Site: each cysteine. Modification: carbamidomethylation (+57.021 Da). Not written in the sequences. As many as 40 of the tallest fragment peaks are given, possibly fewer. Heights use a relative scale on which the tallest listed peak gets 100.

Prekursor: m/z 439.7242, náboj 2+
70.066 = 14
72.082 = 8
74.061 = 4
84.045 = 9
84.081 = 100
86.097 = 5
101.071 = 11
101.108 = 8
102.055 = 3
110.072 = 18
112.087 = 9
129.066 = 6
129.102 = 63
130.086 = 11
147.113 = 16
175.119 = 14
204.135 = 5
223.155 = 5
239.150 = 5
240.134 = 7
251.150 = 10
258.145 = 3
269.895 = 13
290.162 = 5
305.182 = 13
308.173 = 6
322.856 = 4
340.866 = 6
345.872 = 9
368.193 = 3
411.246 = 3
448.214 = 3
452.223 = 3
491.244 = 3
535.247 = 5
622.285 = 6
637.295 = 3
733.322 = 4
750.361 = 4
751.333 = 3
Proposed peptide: KQMADTGK (high, 99%)
Molecular formula: C35H63N11O13S; Theoretical neutral mass: 877.4328 Da; Precursor mass error: +1.2 ppm; Explained intensity: 62%; Backbone bonds with an ion: 5 of 7; Protein's organism: Homo sapiens; Observed mass: 877.434 Da; Order not shown by the fragments: K1-Q2, A4-D5
Assignments: 84.081 (immonium K-NH3) | 129.102 (y1-H2O) | 147.113 (y1) | 305.182 (y3) | 130.086 (y1-NH3) | 101.071 (immonium Q) | 84.045 (immonium Q-NH3) | 101.108 (a1) | 240.134 (b2-NH3) | 622.285 (y6) | 204.135 (y2) | 239.150 (b2-H2O) | 733.322 (y7-NH3) | 74.061 (immonium T) | 491.244 (y5)

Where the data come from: The specimen is from Homo sapiens. Digestion enzyme: trypsin. Method used for fragmentation: HCD.